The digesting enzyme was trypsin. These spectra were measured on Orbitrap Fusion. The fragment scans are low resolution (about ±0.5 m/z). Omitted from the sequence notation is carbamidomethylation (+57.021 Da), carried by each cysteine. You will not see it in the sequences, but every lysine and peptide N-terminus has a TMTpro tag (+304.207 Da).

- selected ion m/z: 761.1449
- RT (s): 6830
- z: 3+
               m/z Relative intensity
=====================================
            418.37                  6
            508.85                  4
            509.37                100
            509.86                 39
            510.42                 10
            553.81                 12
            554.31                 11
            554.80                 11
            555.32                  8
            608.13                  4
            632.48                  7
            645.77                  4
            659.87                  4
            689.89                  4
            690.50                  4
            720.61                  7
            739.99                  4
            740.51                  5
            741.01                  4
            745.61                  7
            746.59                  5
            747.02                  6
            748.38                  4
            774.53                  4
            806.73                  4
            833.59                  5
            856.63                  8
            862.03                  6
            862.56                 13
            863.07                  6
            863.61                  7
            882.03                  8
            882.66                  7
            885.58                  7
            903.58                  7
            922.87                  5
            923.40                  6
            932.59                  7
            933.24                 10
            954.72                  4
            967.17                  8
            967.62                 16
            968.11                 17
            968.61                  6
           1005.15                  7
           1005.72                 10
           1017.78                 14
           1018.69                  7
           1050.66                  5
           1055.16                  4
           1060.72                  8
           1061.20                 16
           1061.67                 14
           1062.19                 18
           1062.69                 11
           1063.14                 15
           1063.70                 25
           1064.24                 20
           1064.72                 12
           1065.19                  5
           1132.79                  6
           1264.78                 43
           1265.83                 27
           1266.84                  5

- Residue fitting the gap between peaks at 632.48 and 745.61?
  Gap: 113.13 | Match: leucine or isoleucine (L/I) | Residue mass: 113.08

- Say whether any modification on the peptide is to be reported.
  No.

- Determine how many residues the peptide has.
  It contains 15 residues.

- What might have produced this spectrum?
  ITLLSAFVDPKITVR (confidence 99%)

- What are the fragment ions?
  1017.78	y6
509.37	y6++
1132.79	y7
689.89	y9++
882.03	y13++
932.59	y14++
418.37	b1
632.48	b3
745.61	b4
1050.66	b7
1264.78	b9
885.58	b6-H2O
1018.69	y6 M+1
1265.83	b9 M+1

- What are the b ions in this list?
  b1, b3, b4, b7 and b9.

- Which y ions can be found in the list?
  y6, y7, y9, y13 and y14.

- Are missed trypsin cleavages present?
  After K11; 1 in total.